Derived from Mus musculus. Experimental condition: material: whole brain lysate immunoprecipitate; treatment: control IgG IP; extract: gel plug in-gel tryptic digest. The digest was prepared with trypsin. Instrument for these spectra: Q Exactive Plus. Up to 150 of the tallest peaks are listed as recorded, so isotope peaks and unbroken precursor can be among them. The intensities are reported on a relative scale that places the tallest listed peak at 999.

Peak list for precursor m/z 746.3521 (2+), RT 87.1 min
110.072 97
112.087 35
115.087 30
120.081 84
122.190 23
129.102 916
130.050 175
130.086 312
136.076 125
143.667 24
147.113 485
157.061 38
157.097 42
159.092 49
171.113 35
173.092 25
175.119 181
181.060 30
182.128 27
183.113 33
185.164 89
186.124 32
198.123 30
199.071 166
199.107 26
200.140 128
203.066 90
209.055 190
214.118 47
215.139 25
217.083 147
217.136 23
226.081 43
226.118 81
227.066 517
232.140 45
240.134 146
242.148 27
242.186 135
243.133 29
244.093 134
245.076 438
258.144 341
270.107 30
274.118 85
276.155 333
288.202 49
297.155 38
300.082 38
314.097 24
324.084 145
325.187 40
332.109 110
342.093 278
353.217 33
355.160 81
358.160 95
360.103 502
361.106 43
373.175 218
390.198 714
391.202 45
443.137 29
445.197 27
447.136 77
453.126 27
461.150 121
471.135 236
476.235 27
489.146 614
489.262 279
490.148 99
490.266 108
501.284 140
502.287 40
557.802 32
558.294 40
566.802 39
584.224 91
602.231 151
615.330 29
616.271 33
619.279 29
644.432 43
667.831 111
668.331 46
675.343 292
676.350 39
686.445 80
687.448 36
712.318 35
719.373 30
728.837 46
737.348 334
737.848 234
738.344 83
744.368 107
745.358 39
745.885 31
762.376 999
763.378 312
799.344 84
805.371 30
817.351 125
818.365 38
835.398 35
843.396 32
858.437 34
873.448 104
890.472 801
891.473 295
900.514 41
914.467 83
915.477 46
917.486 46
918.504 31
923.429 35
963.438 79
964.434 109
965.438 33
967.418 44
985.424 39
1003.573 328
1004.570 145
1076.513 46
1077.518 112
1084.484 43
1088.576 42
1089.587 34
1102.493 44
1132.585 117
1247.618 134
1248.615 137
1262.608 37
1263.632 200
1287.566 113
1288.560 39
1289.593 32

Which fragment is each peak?
y6: 762.38
y1-H2O: 129.10
y7: 890.47
y3: 390.20
b4: 489.15
b2-H2O: 227.07
b3: 360.10
y1: 147.11
b2: 245.08
y2-H2O: 258.14
parent-H2O++: 737.35
y2: 276.16
y6 isotope: 763.38
y1-NH3: 130.09
y7 isotope: 891.47
y5: 675.34
y4: 489.26
b3-H2O: 342.09
b4-H2O: 471.14
parent-H2O++ isotope: 737.85
y3-NH3: 373.18
a1: 130.05
b5: 602.23
a2: 217.08
KSWV internal: 501.28
y10 isotope: 1248.62
LK internal: 242.19
NE internal: 244.09
y10: 1247.62
b7: 817.35
a4: 461.15
y9: 1132.59
y11++: 667.83
a3: 332.11
y4 isotope: 490.27
y6-H2O: 744.37
y7-NH3: 873.45
b4 isotope: 490.15
DEL internal: 358.16
b5-H2O: 584.22
SD internal: 203.07
SW internal: 274.12
b7-H2O: 799.34
parent-H2O++ 2nd isotope: 738.34
immonium W: 159.09
VN internal: 214.12
y11++ isotope: 668.33
y3 isotope: 391.20
b9: 1102.49
b9-H2O: 1084.48
b3 isotope: 361.11
NE-H2O internal: 226.08
y9-NH3++: 558.29
KSWV internal isotope: 502.29
b8-H2O: 985.42
y5 isotope: 676.35
y9++: 566.80
b6-H2O: 712.32
VN-CO internal: 186.12
y9-H2O++: 557.80
EL internal: 243.13
EL-CO internal: 215.14

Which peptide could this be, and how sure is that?
(+42.01)-DSDELKSWVNEK
ID confidence: 0.90

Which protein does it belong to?
Spectrin alpha chain, non-erythrocytic 1 (Sptan1, P16546), residues 581 to 592.

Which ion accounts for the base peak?
The ion y6 gives the peak at m/z 762.376; it corresponds to the last 6 residues (SWVNEK), charge 1+.

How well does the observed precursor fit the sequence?
Calculated m/z 746.3517 implies an error of +0.5 ppm.

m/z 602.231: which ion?
m/z 602.231 is b5: the first 5 residues (DSDEL), charge 1+.